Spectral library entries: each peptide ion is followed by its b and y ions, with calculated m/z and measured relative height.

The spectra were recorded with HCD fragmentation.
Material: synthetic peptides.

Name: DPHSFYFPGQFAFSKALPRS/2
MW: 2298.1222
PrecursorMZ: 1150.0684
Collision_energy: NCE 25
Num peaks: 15
350.146 4 b3
359.204 6 y3
437.178 2 b4
472.288 2 y4
543.325 2 y5
584.246 2 b5
747.310 5 b6
758.452 1 y7
894.378 8 b7
975.499 5 y17^2
976.557 1 y9
1044.029 47 y18^2
1092.555 100 y19^2
1123.626 1 y10
1405.759 11 y13

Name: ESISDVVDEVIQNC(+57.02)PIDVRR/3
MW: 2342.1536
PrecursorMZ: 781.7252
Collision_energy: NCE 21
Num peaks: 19
217.082 5 b2
330.166 4 b3
378.230 4 y6^2
417.198 4 b4
458.245 5 y7^2
515.267 4 y8^2
532.225 2 b5
579.296 9 y9^2
631.293 4 b6
635.838 9 y10^2
685.372 7 y11^2
749.893 11 y12^2
807.407 55 y13^2
856.941 100 y14^2
906.475 31 y15^2
963.989 36 y16^2
1007.505 67 y17^2
1064.047 11 y18^2
1107.563 2 y19^2

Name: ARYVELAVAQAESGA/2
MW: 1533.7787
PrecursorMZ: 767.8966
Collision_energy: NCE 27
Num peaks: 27
147.076 15 y2
228.146 2 b2
234.108 46 y3
363.151 12 y4
391.209 2 b3
402.224 12 b7^2
434.188 20 y5
451.758 34 b8^2
487.277 29 b9^2
490.277 10 b4
551.306 20 b10^2
562.247 13 y6
586.825 39 b11^2
619.320 15 b5
633.284 21 y7
651.346 7 b12^2
694.862 6 b13^2
723.373 2 b14^2
732.404 23 b6
803.441 50 b7
902.509 100 b8
916.473 2 y10
973.547 52 b9
1101.605 49 b10
1172.642 26 b11
1301.685 31 b12
1388.717 2 b13

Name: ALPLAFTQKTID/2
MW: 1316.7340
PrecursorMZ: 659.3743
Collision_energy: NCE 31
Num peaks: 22
134.045 3 y1
185.128 16 b2
247.129 13 y2
282.181 48 b3
348.177 2 y3
395.265 4 b4
466.302 9 b5
476.271 12 y4
518.787 1 y9^2
536.313 1 b10^2
567.314 100 y10^2
604.330 8 y5
613.371 3 b6
623.856 2 y11^2
705.378 18 y6
842.477 1 b8
852.446 26 y7
923.483 39 y8
970.572 1 b9
1036.567 11 y9
1071.620 10 b10
1133.620 16 y10

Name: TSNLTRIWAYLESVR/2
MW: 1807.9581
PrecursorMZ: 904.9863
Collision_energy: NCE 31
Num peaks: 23
175.119 100 y1
274.187 6 y2
303.130 17 b3
361.219 100 y3
416.214 11 b4
490.262 9 y4
517.262 23 b5
603.346 9 y5
603.817 17 b10^2
673.363 23 b6
697.383 6 y11^2
766.409 34 y6
810.946 9 y13^2
837.446 40 y7
854.462 14 y14^2
972.526 26 b8
1023.526 80 y8
1043.563 29 b9
1136.610 54 y9
1206.627 40 b10
1319.711 20 b11
1448.753 54 b12
1634.854 23 b14

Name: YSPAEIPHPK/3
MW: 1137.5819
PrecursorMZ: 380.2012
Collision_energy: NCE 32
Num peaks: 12
147.113 13 y1
239.642 7 y4^2
244.166 100 y2
251.103 25 b2
381.224 14 y3
419.193 3 b4
444.751 14 y8^2
478.277 73 y4
591.361 17 y5
661.319 19 b6
720.404 20 y6
791.441 45 y7

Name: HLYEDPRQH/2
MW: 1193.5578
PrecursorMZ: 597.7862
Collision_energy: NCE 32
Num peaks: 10
156.077 17 y1
251.150 42 b2
414.214 4 b3
520.251 4 b8^2
529.257 4 y8^2
537.289 100 y4
658.283 29 b5
781.359 4 y6
944.422 31 y7
1057.506 11 y8

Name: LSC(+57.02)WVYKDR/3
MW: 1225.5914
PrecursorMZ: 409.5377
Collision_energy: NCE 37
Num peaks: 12
175.119 67 y1
201.123 3 b2
290.146 15 y2
291.156 3 y4^2
340.690 2 y5^2
418.241 25 y3
433.730 4 y6^2
513.745 3 y7^2
557.261 2 y8^2
581.304 100 y4
680.373 87 y5
866.452 54 y6

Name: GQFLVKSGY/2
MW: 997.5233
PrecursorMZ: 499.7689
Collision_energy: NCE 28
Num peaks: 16
182.081 10 y1
186.087 100 b2
239.103 4 y2
326.135 4 y3
333.156 32 b3
333.695 2 y6^2
407.229 6 y7^2
446.240 5 b4
454.230 52 y4
471.258 2 y8^2
545.308 2 b5
553.298 67 y5
666.382 46 y6
760.435 1 b7
813.451 67 y7
817.457 2 b8

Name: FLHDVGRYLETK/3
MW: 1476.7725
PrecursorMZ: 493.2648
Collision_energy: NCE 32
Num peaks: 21
147.113 16 y1
248.160 42 y2
261.160 6 b2
377.203 2 y3
398.219 11 b3
413.222 3 b7^2
433.740 2 y7^2
483.274 15 y8^2
490.287 2 y4
494.754 6 b8^2
513.246 4 b4
540.788 33 y9^2
551.296 4 b9^2
609.317 100 y10^2
612.314 1 b5
615.817 10 b10^2
653.350 3 y5
665.859 12 y11^2
866.473 7 y7
965.541 15 y8
1080.568 16 y9

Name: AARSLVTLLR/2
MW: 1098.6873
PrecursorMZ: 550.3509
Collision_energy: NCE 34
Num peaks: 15
143.081 19 b2
175.119 100 y1
288.203 5 y2
299.183 19 b3
401.287 5 y3
479.314 9 y8^2
499.299 6 b5
502.335 30 y4
598.367 12 b6
601.403 25 y5
699.415 27 b7
714.487 16 y6
801.519 53 y7
812.499 33 b8
925.583 29 b9

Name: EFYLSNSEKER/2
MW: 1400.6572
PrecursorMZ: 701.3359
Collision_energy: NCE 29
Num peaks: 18
175.119 12 y1
277.118 45 b2
304.162 4 y2
381.691 1 y6^2
425.207 11 y7^2
432.257 9 y3
440.182 23 b3
481.749 14 y8^2
553.266 3 b4
561.299 4 y4
563.280 40 y9^2
636.815 11 y10^2
648.331 13 y5
762.374 26 y6
849.406 100 y7
962.490 53 y8
1125.553 35 y9
1227.553 2 b10

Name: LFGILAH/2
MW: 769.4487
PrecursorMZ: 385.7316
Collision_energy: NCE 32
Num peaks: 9
156.077 100 y1
227.114 59 y2
261.160 7 b2
318.181 14 b3
340.198 24 y3
431.265 2 b4
453.282 4 y4
510.303 33 y5
657.372 12 y6